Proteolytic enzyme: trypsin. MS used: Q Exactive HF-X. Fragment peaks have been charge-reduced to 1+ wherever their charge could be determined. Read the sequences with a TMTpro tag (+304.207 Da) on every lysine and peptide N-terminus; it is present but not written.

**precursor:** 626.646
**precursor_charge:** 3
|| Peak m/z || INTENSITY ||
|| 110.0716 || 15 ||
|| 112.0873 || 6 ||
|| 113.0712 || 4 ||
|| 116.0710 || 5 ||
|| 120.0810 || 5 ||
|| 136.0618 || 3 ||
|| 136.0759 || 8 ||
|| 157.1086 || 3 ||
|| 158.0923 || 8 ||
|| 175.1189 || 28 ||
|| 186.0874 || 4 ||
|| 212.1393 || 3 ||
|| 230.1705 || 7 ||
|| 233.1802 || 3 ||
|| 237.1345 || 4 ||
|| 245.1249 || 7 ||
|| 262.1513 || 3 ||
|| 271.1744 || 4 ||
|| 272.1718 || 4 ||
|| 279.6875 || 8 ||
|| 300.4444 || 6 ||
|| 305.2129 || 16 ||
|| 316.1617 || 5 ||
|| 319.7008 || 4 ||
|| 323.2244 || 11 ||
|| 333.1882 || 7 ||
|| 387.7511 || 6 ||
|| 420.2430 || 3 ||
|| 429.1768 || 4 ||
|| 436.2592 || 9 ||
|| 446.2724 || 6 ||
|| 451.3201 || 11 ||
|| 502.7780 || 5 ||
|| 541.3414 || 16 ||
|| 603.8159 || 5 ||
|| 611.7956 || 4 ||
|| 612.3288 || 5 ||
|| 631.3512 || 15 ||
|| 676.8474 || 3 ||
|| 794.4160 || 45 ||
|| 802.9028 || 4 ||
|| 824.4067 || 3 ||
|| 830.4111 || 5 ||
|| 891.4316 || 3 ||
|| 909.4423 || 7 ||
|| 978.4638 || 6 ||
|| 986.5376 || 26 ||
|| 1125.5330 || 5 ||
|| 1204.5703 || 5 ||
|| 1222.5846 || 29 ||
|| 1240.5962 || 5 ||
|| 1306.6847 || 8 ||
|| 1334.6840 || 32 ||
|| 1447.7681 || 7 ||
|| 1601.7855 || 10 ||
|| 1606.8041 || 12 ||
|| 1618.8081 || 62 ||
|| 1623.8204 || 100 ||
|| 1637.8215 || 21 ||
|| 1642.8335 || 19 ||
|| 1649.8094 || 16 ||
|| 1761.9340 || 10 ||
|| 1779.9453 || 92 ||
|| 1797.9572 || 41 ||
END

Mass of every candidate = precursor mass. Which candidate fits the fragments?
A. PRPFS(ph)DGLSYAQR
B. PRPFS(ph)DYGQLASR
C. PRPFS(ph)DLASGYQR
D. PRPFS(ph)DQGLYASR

Choice B (PRPFS(ph)DYGQLASR). Matched fragment ions of the b and y series: 4 for A, 8 for B, 4 for C and 6 for D.

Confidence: 0.99
Peak assignments:
- 112.0873: immonium R-NH3
- 120.0810: immonium F
- 136.0759: immonium Y
- 157.1086: y1-H2O+
- 158.0923: y1-NH3+
- 175.1189: y1+
- 245.1249: y2-NH3+
- 262.1513: y2+
- 271.1744: b2-NH3++
- 279.6875: b2++
- 305.2129: tag ion
- 316.1617: y3-NH3+
- 319.7008: b3-NH3++
- 333.1882: y3+
- 436.2592: b5-H3PO4++
- 446.2724: y4+
- 541.3414: b2-NH3+
- 603.8159: b8-H3PO4++
- 611.7956: y11-H3PO4++
- 631.3512: y6+
- 794.4160: y7+
- 891.4316: y8-H2O+
- 909.4423: y8+
- 978.4638: y9-H3PO4+
- 986.5376: b6-H3PO4+
- 1125.5330: y10-H3PO4+
- 1222.5846: y11-H3PO4+
- 1334.6840: b9-H3PO4+
- 1447.7681: b10-H3PO4+